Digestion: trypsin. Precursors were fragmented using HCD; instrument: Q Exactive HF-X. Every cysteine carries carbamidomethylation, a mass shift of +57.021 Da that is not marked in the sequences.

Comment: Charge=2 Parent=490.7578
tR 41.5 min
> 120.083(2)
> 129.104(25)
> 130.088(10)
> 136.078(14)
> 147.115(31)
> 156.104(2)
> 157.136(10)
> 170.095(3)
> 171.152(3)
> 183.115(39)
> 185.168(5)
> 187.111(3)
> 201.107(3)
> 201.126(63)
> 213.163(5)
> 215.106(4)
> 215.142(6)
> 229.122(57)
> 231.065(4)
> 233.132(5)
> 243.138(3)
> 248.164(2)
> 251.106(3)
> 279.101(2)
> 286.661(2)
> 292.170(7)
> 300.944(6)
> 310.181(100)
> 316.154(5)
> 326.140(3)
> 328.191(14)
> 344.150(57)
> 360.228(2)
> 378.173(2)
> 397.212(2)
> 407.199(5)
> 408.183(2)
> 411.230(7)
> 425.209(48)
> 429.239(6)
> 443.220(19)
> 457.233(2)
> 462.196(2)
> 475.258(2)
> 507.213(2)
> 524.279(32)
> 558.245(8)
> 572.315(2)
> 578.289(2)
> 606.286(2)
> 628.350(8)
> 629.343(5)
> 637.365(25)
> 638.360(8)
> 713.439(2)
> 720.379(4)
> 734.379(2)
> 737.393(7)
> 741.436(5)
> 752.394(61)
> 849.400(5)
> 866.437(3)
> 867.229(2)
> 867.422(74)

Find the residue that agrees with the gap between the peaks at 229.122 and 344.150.
Measured gap 115.028 versus residue mass 115.027: a match to aspartate (D).

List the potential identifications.
LDDLVDYK
Posterior probability: 0.99
Lower-ranked matches: -

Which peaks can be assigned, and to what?
y1-H2O = 129.104, y1-NH3 = 130.088, immonium Y = 136.078, y1 = 147.115, LV-CO internal = 185.168, VD-CO internal = 187.111, a2 = 201.126, LV internal = 213.163, VD internal = 215.106, b2 = 229.122, DD internal = 231.065, DY-CO internal = 251.106, DY internal = 279.101, y2-H2O = 292.170, y2 = 310.181, a3 = 316.154, b3-H2O = 326.140, DLV internal = 328.191, b3 = 344.150, VDY internal = 378.173, y3-H2O = 407.199, y3-NH3 = 408.183, y3 = 425.209, a4 = 429.239, DDLV internal = 443.220, b4 = 457.233, y4 = 524.279, y5 = 637.365, y6-H2O = 734.379, y6 = 752.394, y7 = 867.422

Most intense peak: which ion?
The peak at m/z 310.181 belongs to y2, i.e. the last 2 residues (YK), charge 1+.

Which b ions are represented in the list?
b2, b3 and b4.